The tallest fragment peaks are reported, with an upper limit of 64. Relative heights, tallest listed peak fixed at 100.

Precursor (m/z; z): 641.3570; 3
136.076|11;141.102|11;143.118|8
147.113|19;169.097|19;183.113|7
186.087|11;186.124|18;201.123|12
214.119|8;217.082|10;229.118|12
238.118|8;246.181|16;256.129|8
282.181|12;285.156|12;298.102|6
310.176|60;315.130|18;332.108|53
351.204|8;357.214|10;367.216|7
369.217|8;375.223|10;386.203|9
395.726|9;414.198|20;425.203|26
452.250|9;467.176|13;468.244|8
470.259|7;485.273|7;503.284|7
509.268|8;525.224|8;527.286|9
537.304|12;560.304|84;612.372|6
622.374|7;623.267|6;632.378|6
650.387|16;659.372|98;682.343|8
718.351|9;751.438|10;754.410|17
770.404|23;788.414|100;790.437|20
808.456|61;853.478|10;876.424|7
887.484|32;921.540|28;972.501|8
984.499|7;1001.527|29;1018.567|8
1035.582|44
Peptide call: APLPGTITGINVEVGQEVK (prob. 0.99)
Formula: C85H144N22O28
Theoretical neutral mass: 1921.0520 Da
Precursor mass error: -1.5 ppm
Intensity explained: 69%
Backbone bonds with an ion: 15 of 18
Measured neutral mass: 1921.049 Da
Order taken from the database: A1-P2, P4-T6
Peak labels: 147.113 -> y1 +K, 246.181 -> y2 +V, 375.223 -> y3 +E, 503.284 -> y4 +Q, 560.304 -> y5 +G, 659.372 -> y6 +V, 788.414 -> y7 +E, 887.484 -> y8 +V, 1001.527 -> y9 +N, 169.097 -> b2 +AP, 282.181 -> b3 +L, 537.304 -> b6 +PGT, 650.387 -> b7 +I, 751.438 -> b8 +T, 808.456 -> b9 +G, 921.540 -> b10 +I, 1035.582 -> b11 +N, 357.214 -> y3-H2O, 485.273 -> y4-H2O, 770.404 -> y7-H2O, 984.499 -> y9-NH3, 632.378 -> b7-H2O, 141.102 -> a2, 186.087 -> internal GQ, 186.124 -> internal NV-CO, 201.123 -> internal VE-CO, 214.119 -> internal NV, 229.118 -> internal VE, 238.118 -> internal PGT-H2O, 256.129 -> internal PGT, 285.156 -> internal GIN, 315.130 -> internal GQE, 386.203 -> internal TGIN, 414.198 -> internal EVGQ, 470.259 -> internal PGTIT, 527.286 -> internal PGTITG

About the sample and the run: Sample origin: Segatella baroniae B14. Prevotella bryantii B14 was grown anaerobically with or without monensin (ethanol vehicle control) and sampled over 72 h for label-free proteomics. The design compares monensin-treated and control cultures across time points, with triplicate cultures. Sample conditions: strain: B14; material: cells; medium: M2-B. Cleavage enzyme: trypsin. Instrument = Q Exactive HF; fragmentation = HCD.